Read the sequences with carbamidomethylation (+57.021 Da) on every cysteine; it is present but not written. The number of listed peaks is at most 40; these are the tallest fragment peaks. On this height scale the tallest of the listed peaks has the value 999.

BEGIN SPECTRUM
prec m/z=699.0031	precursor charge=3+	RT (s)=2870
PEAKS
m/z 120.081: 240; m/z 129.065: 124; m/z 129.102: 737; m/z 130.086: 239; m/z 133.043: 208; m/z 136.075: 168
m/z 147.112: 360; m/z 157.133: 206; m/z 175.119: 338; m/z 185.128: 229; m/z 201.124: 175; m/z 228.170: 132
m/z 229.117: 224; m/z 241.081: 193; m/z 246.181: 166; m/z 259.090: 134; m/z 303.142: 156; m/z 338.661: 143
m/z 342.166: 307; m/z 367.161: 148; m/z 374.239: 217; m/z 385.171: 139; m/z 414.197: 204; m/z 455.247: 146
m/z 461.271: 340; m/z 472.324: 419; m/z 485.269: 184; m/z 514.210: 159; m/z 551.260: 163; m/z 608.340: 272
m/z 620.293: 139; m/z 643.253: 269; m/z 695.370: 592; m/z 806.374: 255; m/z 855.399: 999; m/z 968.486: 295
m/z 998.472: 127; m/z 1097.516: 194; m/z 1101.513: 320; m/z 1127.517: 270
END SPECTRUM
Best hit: VKQEPGTEEEICSFSGAVK (almost certain, 99%)
Modifications: only the fixed ones | Precursor mass error: -3.1 ppm | Matched intensity: 62% | Cleavages seen: 11 of 18
Fragment assignments:
- 855.40: y8
- 129.10: y1-H2O
- 695.37: y7
- 147.11: y1
- 461.27: y5
- 968.49: y9
- 608.34: y6
- 1127.52: b10
- 643.25: int(PGTEEE)
- 120.08: imm. F
- 130.09: y1-NH3
- 374.24: y4
- 133.04: imm. C(cam)
- 241.08: int(EE-H2O)
- 485.27: b4
- 246.18: y2
- 514.21: int(PGTEE)
- 385.17: int(EPGT)
- 259.09: int(EE)
- 228.17: b2
- 998.47: b9
- 129.07: int(GA)

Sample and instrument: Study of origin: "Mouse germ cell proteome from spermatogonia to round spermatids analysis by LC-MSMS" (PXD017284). The sample material stems from Mus musculus. Recorded for this sample: material: male germ cells; fraction: fraction 1. The protein sample was treated with trypsin for digestion. How were the spectra acquired? On Q Exactive HF, using HCD.